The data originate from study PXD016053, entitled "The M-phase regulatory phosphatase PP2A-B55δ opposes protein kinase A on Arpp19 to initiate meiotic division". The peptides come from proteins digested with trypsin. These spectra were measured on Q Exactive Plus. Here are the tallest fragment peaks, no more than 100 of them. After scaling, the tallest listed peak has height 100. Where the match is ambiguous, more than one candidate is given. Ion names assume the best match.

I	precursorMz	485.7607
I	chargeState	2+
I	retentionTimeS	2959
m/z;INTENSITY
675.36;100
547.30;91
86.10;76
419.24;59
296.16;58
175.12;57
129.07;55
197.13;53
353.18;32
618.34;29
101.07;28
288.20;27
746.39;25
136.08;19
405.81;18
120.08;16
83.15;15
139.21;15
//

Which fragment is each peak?
86.10 -> immonium L/I, 101.07 -> immonium Q, 129.07 -> internal-AG, 175.12 -> y1, 197.13 -> a2, 288.20 -> y2, 296.16 -> b3, 353.18 -> b4, 419.24 -> y3, 547.30 -> y4, 618.34 -> y5, 675.36 -> y6, 746.39 -> y7

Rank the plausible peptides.
[Gln->pyro-Glu]-QLAGAQMLR [0.99]

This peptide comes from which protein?
Uncharacterized protein misp3.S (misp3.S, A0A8J1MTS6), residues 528 to 536 (other genes whose proteins hold it: 2).